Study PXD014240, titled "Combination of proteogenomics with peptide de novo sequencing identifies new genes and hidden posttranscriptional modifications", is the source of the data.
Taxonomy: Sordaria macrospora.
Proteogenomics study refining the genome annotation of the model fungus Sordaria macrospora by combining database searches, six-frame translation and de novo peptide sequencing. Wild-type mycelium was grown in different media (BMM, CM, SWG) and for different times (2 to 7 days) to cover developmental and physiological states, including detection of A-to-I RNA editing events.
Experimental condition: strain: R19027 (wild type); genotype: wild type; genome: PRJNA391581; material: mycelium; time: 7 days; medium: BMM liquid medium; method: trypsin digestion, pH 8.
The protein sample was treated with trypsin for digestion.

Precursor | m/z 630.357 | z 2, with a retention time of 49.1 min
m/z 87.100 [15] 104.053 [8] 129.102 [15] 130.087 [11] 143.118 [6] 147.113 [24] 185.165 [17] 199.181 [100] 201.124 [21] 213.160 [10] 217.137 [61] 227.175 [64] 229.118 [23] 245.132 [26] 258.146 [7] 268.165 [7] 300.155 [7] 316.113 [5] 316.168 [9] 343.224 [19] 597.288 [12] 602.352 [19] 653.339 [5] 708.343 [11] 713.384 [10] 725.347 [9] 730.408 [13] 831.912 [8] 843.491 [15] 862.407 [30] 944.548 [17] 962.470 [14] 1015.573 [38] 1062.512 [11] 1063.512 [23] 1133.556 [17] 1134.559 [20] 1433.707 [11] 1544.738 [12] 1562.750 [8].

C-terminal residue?
The residue is lysine (K).

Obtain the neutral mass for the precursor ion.
1258.699 Da, i.e. (m/z − 1.00728) × 2.

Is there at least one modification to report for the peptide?
No.

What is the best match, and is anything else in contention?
{"MLATLQGVEAVK": 0.99}

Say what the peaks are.
a2 217.137; y10 1015.573; b2 245.132; y1 147.113; y6 602.352; y9 944.548; y8 843.491; y1-H2O 129.102; y7 730.408; y1-NH3 130.087; y7-NH3 713.384; b3 316.168; imm(M) 104.053; internal VEA 300.155
Apparently also in the isolation window: ILVEEGLATVHQYSAEK, charge 3, m/z 629.67; its peaks: b2 227.175; y5 597.288; y6 725.347; y7 862.407; y10 1133.556